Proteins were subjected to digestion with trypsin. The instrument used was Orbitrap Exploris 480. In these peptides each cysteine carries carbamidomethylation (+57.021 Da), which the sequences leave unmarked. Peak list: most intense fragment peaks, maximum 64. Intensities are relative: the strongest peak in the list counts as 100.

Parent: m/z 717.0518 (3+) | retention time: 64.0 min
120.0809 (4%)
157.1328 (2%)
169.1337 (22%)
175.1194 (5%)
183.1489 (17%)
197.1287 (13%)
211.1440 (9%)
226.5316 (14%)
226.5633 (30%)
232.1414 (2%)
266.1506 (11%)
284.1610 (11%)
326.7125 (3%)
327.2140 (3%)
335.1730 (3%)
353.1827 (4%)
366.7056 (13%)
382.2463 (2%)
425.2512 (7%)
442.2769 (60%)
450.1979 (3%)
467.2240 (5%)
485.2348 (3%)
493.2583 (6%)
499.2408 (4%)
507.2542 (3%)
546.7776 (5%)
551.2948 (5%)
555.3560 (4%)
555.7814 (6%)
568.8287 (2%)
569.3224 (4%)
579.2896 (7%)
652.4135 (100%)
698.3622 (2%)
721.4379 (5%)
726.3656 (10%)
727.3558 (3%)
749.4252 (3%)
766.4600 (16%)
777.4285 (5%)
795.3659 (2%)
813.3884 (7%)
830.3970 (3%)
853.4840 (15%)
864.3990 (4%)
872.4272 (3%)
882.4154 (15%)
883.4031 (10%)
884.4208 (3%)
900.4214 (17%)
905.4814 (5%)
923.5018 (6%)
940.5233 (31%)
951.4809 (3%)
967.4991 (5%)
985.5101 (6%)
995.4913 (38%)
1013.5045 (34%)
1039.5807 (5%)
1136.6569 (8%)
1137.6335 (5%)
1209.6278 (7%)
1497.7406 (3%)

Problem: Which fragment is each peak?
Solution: 175.1194 = y1 | 232.1414 = y2 | 442.2769 = y4 | 555.3560 = y5 | 652.4135 = y6 | 326.7125 = y6++ | 766.4600 = y7 | 853.4840 = y8 | 940.5233 = y9 | 1039.5807 = y10 | 1136.6569 = y11 | 568.8287 = y11++ | 579.2896 = b5 | 726.3656 = b6 | 813.3884 = b7 | 900.4214 = b8 | 1013.5045 = b9 | 507.2542 = b9++ | 555.7814 = b10++ | 1209.6278 = b11 | 1497.7406 = b14 | 327.2140 = y3-H2O | 425.2512 = y4-NH3 | 749.4252 = y7-NH3 | 923.5018 = y9-NH3 | 777.4285 = y15-NH3++ | 795.3659 = b7-H2O | 882.4154 = b8-H2O | 883.4031 = b8-NH3 | 995.4913 = b9-H2O | 546.7776 = b10-H2O++ | 157.1328 = a2 | 551.2948 = a5 | 698.3622 = a6 | 872.4272 = a8 | 985.5101 = a9 | 169.1337 = internal-PV-CO | 183.1489 = internal-LP-CO | 197.1287 = internal-PV | 211.1440 = internal-LP | 266.1506 = internal-PVS-H2O | 284.1610 = internal-PVS | 485.2348 = internal-PVSSN | 120.0809 = Imm-F

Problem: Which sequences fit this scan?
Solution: LAEQHFSSLPVSSNPIPLGR
How sure: 0.99
Alternatives: -